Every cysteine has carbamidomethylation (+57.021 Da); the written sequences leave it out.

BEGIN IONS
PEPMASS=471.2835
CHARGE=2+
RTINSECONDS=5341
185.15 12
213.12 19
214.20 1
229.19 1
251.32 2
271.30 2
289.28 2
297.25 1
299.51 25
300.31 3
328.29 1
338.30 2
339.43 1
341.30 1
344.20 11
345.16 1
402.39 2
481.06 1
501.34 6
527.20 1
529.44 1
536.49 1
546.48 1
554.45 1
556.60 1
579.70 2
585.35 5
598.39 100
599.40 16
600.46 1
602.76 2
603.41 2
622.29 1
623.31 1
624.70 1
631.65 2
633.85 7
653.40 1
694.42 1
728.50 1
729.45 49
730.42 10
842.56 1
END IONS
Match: VIMPVLNR - confident
PTMs: none | Chemical formula: C42H76N12O10S | Explained intensity: 81% | Cleavages seen: 3 of 7 | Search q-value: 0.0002 | Protein: Uncharacterized protein (B9G79_07285, A0A1Z3ND90) | Residues: 166-173 | Stretches of unproven order: V1-I2, V5-R8
Labelled peaks: a2 (185.15) | b2 (213.12) | y5 2+ (299.51) | b3 (344.20) | y4 (501.34) | y5 (598.39) | y5 isotope (599.40) | y6 (729.45) | y6 isotope (730.42)

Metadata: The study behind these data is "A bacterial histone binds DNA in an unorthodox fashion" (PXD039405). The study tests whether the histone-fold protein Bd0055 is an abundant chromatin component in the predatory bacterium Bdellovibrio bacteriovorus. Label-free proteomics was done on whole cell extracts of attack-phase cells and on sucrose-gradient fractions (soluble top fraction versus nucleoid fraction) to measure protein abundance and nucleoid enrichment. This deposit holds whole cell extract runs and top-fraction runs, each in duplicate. Sample details: organism: Bdellovibrio bacteriovorus; material: cells; extract: sucrose gradient top fraction (soluble cytosolic proteins); method: LTQ Orbitrap Velos, CID, 120 min stepped gradient. The peptides come from proteins digested with trypsin. For these spectra the fragmentation method was CID. Fragments were measured at unit resolution, so match them within 0.5 m/z.